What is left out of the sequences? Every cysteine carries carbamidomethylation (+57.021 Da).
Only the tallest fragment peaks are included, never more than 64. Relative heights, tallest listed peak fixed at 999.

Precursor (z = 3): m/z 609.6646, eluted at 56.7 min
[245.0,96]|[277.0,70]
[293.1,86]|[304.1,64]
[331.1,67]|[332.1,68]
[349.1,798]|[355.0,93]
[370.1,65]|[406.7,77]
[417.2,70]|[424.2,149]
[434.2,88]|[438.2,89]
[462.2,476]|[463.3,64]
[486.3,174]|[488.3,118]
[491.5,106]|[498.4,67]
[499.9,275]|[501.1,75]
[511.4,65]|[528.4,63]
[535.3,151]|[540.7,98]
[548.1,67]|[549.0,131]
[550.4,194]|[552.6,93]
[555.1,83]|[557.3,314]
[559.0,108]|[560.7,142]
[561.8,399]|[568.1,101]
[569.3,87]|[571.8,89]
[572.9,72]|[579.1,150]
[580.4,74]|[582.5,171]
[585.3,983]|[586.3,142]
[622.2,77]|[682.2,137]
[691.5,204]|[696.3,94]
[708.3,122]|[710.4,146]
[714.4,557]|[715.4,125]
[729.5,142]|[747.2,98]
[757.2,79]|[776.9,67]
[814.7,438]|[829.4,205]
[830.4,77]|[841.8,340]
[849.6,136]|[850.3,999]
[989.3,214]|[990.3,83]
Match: KAGIKVIQCDEPALRE (99%)
Modifications: only the fixed ones
Chemical formula: C78H135N23O25S
Theoretical neutral mass: 1825.9720 Da
Mass error: -0.0 ppm
Backbone bonds with an ion: 12 of 15
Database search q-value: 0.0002
Stretches of unproven order: G3-I4, V6-I7, R15-E16
Peak labels:
[245.0,96] unassigned|[277.0,70] unassigned
[293.1,86] unassigned|[304.1,64] y2
[331.1,67] unassigned|[332.1,68] unassigned
[349.1,798] unassigned|[355.0,93] unassigned
[370.1,65] b4|[406.7,77] unassigned
[417.2,70] y3|[424.2,149] unassigned
[434.2,88] unassigned|[438.2,89] unassigned
[462.2,476] unassigned|[463.3,64] unassigned
[486.3,174] unassigned|[488.3,118] y4
[491.5,106] unassigned|[498.4,67] b5
[499.9,275] b9²⁺|[501.1,75] unassigned
[511.4,65] unassigned|[528.4,63] unassigned
[535.3,151] unassigned|[540.7,98] unassigned
[548.1,67] unassigned|[549.0,131] unassigned
[550.4,194] unassigned|[552.6,93] unassigned
[555.1,83] unassigned|[557.3,314] b10²⁺
[559.0,108] unassigned|[560.7,142] unassigned
[561.8,399] unassigned|[568.1,101] unassigned
[569.3,87] unassigned|[571.8,89] unassigned
[572.9,72] unassigned|[579.1,150] unassigned
[580.4,74] b6-NH3|[582.5,171] unassigned
[585.3,983] y5|[586.3,142] y5+i
[622.2,77] unassigned|[682.2,137] unassigned
[691.5,204] unassigned|[696.3,94] unassigned
[708.3,122] unassigned|[710.4,146] b7
[714.4,557] y6|[715.4,125] y6+i
[729.5,142] y12²⁺|[747.2,98] unassigned
[757.2,79] unassigned|[776.9,67] y13-H2O²⁺
[814.7,438] y14²⁺|[829.4,205] y7
[830.4,77] y7+i|[841.8,340] unassigned
[849.6,136] unassigned|[850.3,999] y15²⁺
[989.3,214] y8|[990.3,83] y8+i

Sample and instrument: The sample derives from Schizosaccharomyces pombe OY26. The study compares proteases alternative to trypsin (elastase, AspN, GluC, chymotrypsin, proteinase K), alone or in sequential digestion with trypsin, for protein identification and sequence coverage in fission yeast whole cell lysates. The runs deposited here are replicate digests of one lysate with AspN or GluC. Recorded for this sample: strain: oy26; material: whole cell lysate; extract: in-gel digest with GluC. Proteolysis was carried out with Glu-C. The peptide ions were fragmented by CID; the mass spectrometer was LTQ Orbitrap Elite. Fragment tolerance: 0.5 m/z.